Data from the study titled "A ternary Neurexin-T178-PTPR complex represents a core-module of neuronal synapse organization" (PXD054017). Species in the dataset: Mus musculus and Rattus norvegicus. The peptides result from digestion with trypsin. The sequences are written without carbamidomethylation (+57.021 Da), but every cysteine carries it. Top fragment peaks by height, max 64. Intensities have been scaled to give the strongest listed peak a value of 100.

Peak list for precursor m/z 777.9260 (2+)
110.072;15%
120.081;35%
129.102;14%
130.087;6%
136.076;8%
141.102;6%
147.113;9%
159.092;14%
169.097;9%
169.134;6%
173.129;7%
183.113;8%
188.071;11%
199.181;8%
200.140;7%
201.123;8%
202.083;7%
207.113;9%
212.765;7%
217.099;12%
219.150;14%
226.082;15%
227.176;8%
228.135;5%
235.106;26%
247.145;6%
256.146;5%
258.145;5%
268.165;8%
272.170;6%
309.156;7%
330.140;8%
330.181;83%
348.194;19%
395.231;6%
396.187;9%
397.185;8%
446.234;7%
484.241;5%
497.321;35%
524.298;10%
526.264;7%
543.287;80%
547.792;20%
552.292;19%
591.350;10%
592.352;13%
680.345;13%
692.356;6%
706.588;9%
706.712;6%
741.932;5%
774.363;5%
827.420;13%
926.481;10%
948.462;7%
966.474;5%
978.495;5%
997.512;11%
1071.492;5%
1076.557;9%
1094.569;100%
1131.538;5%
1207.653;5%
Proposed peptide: FSILPAVFHPGNQK - secure
Chemical formula: C74H111N19O18
Share of listed intensity explained: 69%
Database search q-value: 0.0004
Stretches of unproven order: F1-S2, G11-Q13
What each peak is: 110.072 imm(H), 120.081 imm(F), 129.102 y1-H2O, 130.087 y1-NH3, 141.102 internal-PA-CO, 147.113 y1, 169.097 internal-PA, 173.129 internal-SI-CO, 183.113 internal-SI-H2O, 199.181 internal-IL-CO, 201.123 internal-SI, 207.113 a2, 217.099 b2-H2O, 219.150 internal-VF-CO, 227.176 internal-IL, 235.106 b2, 247.145 internal-VF, 258.145 y2-NH3, 268.165 internal-PAV, 330.181 b3-H2O, 348.194 b3, 446.234 y4, 526.264 y5-NH3, 543.287 y5, 547.792 y10++, 552.292 internal-PAVFH, 680.345 y6, 827.420 y7, 926.481 y8, 997.512 y9, 1094.569 y10, 1207.653 y11